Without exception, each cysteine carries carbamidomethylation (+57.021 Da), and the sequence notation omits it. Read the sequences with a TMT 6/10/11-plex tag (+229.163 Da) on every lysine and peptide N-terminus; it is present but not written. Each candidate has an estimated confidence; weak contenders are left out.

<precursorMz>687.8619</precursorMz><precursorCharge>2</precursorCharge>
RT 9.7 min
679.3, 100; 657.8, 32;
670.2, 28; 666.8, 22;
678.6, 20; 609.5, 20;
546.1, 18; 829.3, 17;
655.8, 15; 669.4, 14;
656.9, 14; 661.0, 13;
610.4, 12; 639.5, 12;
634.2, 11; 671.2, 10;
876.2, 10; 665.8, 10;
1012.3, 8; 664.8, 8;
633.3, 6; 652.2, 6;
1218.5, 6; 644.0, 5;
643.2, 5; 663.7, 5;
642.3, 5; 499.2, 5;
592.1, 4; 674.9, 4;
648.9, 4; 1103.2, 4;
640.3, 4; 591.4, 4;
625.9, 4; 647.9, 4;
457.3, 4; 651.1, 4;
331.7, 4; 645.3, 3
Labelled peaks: y5 546.1, y9 876.2, b2 499.2, b6 829.3, p-H2O^2 678.6
Likeliest peptide: IRGGSEGGCPR
ID confidence: 90%
Mods: only the fixed ones; Elemental formula: C52[13C]4H96N19[15N]O18S; Matched intensity: 14%; Bonds covered: 2 of 10; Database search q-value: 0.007; Protein's organism: Homo sapiens; Neutral mass: 1373.709 Da; Residues the ladder does not order: I1-R2, G3-E6, G7-R11

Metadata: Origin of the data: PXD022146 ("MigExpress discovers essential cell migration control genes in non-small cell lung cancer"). Sampled organism(s): Homo sapiens. Conditions of this sample: material: cultured cells (cell lysate); medium: RPMI with 10% FBS. Enzymatic digestion was performed using trypsin. Instrument: Orbitrap Fusion Lumos (fragmentation by CID). Low-resolution MS/MS; allow 0.5 m/z on fragment masses.